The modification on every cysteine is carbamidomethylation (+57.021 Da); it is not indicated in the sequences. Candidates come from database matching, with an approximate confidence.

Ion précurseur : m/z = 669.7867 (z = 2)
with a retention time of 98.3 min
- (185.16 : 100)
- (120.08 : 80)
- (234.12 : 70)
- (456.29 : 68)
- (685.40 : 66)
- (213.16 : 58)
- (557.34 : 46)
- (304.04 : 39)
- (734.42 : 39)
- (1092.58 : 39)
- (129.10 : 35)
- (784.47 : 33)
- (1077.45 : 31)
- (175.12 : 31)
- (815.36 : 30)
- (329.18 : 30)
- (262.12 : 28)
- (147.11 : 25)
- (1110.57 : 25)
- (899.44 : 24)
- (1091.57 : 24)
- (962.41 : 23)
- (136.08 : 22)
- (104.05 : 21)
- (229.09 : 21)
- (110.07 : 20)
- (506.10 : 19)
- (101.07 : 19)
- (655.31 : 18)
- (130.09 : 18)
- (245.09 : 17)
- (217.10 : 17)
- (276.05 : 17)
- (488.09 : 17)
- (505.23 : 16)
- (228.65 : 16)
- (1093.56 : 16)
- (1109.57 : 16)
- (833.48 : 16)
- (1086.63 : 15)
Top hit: NFDFFYDNEK
Conf.: 0.99
Molecular formula: C63H79N13O20 | Mass error: +1.8 ppm | Cleavages seen: 5 of 9 | Measured neutral mass: 1337.559 Da | Order not fixed by the main ion series: N1-F2, F5-Y6, D7-E9
Fragment assignments: 120.08 is F immonium | 129.10 is y1-18 | 130.09 is y1-17 | 136.08 is Y immonium | 147.11 is y1 | 234.12 is a2 | 245.09 is b2-17 | 262.12 is b2 | 505.23 is y4 | 815.36 is y6 | 962.41 is y7 | 1077.45 is y8
Likely interfering peptide: LVELLSHESTLVQTPALR (3+), giving 175.12 is y1 | 213.16 is b2 | 456.29 is y4 | 557.34 is y5 | 685.40 is y6 | 784.47 is y7

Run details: Protease: trypsin. Peptides were fragmented with HCD.